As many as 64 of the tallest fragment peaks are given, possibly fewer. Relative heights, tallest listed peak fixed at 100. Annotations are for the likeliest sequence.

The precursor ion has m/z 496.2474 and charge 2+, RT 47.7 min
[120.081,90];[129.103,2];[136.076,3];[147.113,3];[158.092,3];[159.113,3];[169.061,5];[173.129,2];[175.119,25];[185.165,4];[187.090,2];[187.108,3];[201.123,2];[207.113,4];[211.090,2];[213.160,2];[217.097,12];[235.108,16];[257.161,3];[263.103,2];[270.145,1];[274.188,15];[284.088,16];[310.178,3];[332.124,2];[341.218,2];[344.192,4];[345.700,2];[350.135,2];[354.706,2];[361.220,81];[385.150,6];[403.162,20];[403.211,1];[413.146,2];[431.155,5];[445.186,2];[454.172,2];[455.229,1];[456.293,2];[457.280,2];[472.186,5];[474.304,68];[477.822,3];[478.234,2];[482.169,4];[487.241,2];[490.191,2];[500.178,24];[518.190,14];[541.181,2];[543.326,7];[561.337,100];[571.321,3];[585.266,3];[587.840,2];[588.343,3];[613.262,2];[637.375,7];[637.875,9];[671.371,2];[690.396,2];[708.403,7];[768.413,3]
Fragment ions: 120.081 is immonium F; 158.092 is y1-NH3; 159.113 is internal-SV-CO; 169.061 is b2; 173.129 is internal-SL-CO; 175.119 is y1; 187.108 is internal-SV; 201.123 is internal-SL; 207.113 is internal-FS-CO; 217.097 is internal-FS-H2O; 235.108 is internal-FS; 257.161 is y2-NH3; 263.103 is internal-DF; 274.188 is y2; 284.088 is b3; 332.124 is internal-DFS-H2O; 344.192 is y3-NH3; 345.700 is y6-H2O++; 350.135 is internal-DFS; 354.706 is y6++; 361.220 is y3; 403.162 is a4; 403.211 is y7-H2O++; 413.146 is b4-H2O; 431.155 is b4; 456.293 is y4-H2O; 457.280 is y4-NH3; 474.304 is y4; 487.241 is precursor-H2O++; 490.191 is a5; 500.178 is b5-H2O; 518.190 is b5; 543.326 is y5-H2O; 561.337 is y5; 613.262 is b6-H2O; 690.396 is y6-H2O; 708.403 is y6
Sequences that fit:
* [Gln->pyro-Glu]-QGDFSLSVR (firm, 99%)
Monoisotopic mass: 990.4771 Da
Error: +3.2 ppm
Share of listed intensity explained: 87%
Bonds covered: 7 of 8
Protein match: Tyrosine-protein phosphatase non-receptor type 6 (PTPN6, P29350)
Species: Homo sapiens
Measured neutral mass: 990.480 Da
Order taken from the database: Q1-G2

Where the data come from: Sample from Homo sapiens. Frag. method: HCD.